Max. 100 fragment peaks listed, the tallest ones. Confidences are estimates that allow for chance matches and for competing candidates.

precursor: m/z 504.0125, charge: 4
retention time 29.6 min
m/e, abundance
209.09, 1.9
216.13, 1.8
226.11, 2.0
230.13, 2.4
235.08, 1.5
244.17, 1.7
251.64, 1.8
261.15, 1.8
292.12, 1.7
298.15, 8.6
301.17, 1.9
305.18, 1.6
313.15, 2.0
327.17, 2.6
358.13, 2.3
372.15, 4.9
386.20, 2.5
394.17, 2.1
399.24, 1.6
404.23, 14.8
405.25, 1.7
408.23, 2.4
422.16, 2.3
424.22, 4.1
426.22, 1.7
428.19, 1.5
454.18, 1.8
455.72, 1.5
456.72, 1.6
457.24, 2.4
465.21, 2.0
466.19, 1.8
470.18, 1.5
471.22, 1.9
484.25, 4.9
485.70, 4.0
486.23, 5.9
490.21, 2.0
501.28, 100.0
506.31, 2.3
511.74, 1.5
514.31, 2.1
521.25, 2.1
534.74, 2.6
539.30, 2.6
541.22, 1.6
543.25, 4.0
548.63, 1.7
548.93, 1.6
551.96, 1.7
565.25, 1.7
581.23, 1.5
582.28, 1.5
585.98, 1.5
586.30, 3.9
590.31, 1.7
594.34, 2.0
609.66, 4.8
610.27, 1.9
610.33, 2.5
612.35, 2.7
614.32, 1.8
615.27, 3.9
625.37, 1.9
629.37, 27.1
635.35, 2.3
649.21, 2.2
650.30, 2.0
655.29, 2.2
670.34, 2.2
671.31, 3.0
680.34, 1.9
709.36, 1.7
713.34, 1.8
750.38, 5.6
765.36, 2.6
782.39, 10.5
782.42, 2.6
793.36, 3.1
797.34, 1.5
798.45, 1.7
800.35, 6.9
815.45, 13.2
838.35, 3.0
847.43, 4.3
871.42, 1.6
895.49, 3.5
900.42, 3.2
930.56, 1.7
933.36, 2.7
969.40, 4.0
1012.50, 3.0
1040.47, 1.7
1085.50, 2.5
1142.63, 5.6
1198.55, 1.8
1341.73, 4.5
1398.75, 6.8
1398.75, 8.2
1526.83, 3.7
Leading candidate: WANDKGQADVLWKPGATR (confidence 0.99)
Monoisotopic mass: 2012.0228 Da
Error: -0.9 ppm
Share of listed intensity explained: 52%
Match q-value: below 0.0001
Protein match: Corrinoid adenosyltransferase (CCNA_00766, A0A0H3C685)
Residues: 175-192
Species: Caulobacter vibrioides
Peak labels:
- 404.23: y(4)
- 501.28: y(5)
- 629.37: y(6)
- 815.45: y(7)
- 408.23: y(7)^2
- 514.31: y(9)^2
- 1142.63: y(10)
- 1341.73: y(12)
- 1398.75: y(13)
- 1526.83: y(14)
- 585.98: y(16)^3
- 609.66: y(17)^3
- 1085.50: b(10)
- 543.25: b(10)^2
- 484.25: y(5)-17
- 612.35: y(6)-17
- 655.29: b(6)-17
- 969.40: b(9)-17
- 534.74: b(10)-17^2
- 230.13: a(2)
- 327.17: int PGAT
- 399.24: int VLW

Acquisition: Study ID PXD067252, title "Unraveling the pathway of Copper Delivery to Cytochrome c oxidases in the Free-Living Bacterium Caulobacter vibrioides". The sample was prepared from Caulobacter vibrioides NA1000. Recorded for this sample: strain: NA1000; material: whole cells. Protease for the digest: trypsin. The spectra were recorded on timsTOF Pro.